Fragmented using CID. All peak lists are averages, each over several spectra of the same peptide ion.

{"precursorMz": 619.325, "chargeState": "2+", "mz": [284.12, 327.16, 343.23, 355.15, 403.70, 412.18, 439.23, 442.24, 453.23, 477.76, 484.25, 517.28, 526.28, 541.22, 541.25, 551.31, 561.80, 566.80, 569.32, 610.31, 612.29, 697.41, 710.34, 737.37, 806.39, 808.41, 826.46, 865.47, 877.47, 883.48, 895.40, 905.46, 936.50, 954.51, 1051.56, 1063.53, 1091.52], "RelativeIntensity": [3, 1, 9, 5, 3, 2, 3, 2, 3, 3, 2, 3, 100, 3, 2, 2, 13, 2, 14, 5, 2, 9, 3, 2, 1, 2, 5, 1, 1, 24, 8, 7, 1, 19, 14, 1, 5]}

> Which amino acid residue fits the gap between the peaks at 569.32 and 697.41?
Delta = 128.09; match: lysine (K) (residue mass 128.09).

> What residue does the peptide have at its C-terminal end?
Lysine [K].

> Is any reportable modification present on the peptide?
No, none.

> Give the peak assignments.
284.12 b3, 327.16 a4, 343.23 y3, 355.15 b4, 412.18 b5, 442.24 y8^2, 477.76 y9^2, 517.28 y10-H2O^2, 526.28 y10^2, 541.22 b6, 551.31 y5-H2O, 561.80 y11^2, 569.32 y5, 610.31 prec-H2O^2, 697.41 y6, 826.46 y7, 865.47 y8-H2O, 883.48 y8, 895.40 b9, 936.50 y9-H2O, 954.51 y9, 1051.56 y10, 1063.53 a11, 1091.52 b11

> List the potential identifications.
DAPAGEKPEPVK, very high, 99%

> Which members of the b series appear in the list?
b3, b4, b5, b6, b9 and b11.

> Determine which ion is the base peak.
The ion at m/z 526.28 is y10^2, corresponding to the last 10 residues (PAGEKPEPVK), charge 2+.

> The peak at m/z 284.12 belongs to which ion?
m/z 284.12: b3, the first 3 residues (DAP), charge 1+.